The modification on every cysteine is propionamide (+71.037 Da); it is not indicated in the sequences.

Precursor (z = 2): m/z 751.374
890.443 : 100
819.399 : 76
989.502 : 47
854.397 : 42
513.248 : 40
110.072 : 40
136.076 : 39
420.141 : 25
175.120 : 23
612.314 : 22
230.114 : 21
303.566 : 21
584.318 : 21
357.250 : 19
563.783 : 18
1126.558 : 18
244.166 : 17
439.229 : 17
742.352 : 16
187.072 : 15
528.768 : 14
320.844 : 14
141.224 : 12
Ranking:
#1 EFVHVAPAPDTYR - high
Modified residues: none; Theoretical neutral mass: 1500.7361 Da; Backbone bonds with an ion: 6 of 12; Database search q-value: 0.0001; From protein: Ethanolamine-phosphate phospho-lyase (ETNPPL, Q5E9S4); Position in protein: 163-175; Observed mass: 1500.733 Da; Residues whose order the peaks leave open: E1-V3, P7-D10, T11-Y12
Labelled peaks:
175.120  y1+
439.229  y3+
819.399  y7+
890.443  y8+
989.502  y9+
1126.558  y10+
563.783  y10++
513.248  b4+
612.314  b5+
584.318  a5+
110.072  H immonium
136.076  Y immonium

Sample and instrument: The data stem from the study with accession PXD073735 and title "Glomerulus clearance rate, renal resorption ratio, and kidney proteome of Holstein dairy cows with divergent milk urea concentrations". The sample originates from Bos taurus. The sample: strain: German Holstein; material: kidney cortex and medulla; medium: total mixed ration, 15% crude protein. Enzyme: trypsin. Run on Q Exactive HF.